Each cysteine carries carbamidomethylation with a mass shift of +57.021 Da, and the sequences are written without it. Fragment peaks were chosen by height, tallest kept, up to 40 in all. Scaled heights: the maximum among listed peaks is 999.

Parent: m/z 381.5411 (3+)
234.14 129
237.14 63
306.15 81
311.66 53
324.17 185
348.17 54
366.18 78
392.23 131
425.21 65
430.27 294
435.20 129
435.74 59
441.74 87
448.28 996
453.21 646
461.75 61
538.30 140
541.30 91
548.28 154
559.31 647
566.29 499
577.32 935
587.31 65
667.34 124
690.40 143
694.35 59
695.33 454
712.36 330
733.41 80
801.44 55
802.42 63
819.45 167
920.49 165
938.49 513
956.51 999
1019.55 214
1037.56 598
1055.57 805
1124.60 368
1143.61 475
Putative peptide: SVHELEK(hib)SK, 90%
PTMs: hydroxyisobutyrylation on K7 | Molecular formula: C49H83N13O18 | Monoisotopic mass: 1141.5979 Da | Cleavages seen: 7 of 8 | Taxon: Mus musculus | Order taken from the database: S8-K9
Identified fragments:
234.14  y2
237.14  int(VH)
306.15  b3-H2O
324.17  b3
348.17  b6^2
366.18  int(VHE)
430.27  y3-H2O
435.20  b4-H2O
448.28  y3
453.21  b4
538.30  a5
548.28  b5-H2O
559.31  y4-H2O
566.29  b5
577.32  y4
667.34  a6
690.40  y5
695.33  b6
802.42  y6-NH3
819.45  y6
938.49  y7-H2O
956.51  y7
1037.56  y8-H2O
1055.57  y8

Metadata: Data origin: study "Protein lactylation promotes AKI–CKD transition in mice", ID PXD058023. The sample material stems from Mus musculus. Sample details: material: kidney. Enzyme: trypsin. Source instrument: timsTOF Pro. The software merged each recognised isotope cluster into one peak at charge 1.